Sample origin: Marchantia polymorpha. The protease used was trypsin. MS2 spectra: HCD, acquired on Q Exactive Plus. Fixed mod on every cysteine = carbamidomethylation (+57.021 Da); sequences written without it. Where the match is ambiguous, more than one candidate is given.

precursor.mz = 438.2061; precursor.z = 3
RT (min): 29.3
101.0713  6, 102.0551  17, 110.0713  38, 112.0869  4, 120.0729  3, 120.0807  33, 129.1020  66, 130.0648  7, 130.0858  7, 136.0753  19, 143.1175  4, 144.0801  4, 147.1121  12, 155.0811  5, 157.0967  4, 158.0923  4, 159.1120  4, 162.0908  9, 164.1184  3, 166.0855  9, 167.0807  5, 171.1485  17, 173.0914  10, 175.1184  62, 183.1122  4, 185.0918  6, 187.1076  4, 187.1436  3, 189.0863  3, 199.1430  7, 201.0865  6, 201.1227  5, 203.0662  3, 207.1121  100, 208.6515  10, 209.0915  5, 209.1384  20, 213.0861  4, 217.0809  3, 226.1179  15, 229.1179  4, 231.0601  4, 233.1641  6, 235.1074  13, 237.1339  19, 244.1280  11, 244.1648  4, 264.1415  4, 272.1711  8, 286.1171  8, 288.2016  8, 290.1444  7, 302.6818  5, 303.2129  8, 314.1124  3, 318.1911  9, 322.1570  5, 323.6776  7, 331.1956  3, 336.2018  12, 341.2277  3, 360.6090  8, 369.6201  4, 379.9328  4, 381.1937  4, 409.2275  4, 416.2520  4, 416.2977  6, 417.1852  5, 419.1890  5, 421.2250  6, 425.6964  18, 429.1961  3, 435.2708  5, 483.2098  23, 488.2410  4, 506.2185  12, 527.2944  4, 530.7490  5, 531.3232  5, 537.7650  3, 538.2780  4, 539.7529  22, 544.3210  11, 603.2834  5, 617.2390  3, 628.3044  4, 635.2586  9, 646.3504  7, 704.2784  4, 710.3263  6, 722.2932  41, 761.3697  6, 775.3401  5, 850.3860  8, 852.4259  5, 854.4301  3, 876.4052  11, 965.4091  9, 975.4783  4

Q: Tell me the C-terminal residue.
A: Arginine, R.

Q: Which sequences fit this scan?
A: SFIDKSESEDR - secure

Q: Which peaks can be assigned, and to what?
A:
imm. E	102.0551
imm. R-NH3	112.0869
imm. F	120.0807
y1-NH3	158.0923
y1	175.1184
a2	207.1121
b2	235.1074
y2	290.1444
y7-NH3^2	417.1852
y3	419.1890
y7^2	425.6964
y8^2	483.2098
y4	506.2185
y9-H2O^2	530.7490
y9^2	539.7529
y5	635.2586
y6-H2O	704.2784
y6	722.2932
y7	850.3860
b8-H2O	876.4052
y8	965.4091

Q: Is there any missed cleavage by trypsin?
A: Yes: after K5 (1 in all).